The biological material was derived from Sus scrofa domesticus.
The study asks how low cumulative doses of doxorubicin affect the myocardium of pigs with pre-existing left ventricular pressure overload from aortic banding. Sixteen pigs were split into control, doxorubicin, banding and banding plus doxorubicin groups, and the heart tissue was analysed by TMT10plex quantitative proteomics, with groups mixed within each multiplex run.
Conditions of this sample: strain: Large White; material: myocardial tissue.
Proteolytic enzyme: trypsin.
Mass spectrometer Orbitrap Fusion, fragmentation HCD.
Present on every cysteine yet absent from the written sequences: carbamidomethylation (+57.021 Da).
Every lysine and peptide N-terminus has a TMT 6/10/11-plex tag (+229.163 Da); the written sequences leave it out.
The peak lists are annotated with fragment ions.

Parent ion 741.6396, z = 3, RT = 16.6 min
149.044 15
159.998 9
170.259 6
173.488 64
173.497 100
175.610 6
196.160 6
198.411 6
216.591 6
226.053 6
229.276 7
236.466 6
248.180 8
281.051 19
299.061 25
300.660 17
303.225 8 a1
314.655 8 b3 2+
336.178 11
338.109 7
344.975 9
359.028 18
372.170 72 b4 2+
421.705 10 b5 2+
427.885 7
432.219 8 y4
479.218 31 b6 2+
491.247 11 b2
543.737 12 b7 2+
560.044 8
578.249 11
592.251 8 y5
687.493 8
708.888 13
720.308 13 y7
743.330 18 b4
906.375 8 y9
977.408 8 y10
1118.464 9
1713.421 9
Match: TCHDVDECADAGACGEAR [0.99]
Molecular formula: C82[13C]4H136N27[15N]O35S3 | Cleavages seen: 11 of 17 | Measured neutral mass: 2221.897 Da | Order not shown by the fragments: T1-C2, D10-A11, G12-A13, G15-R18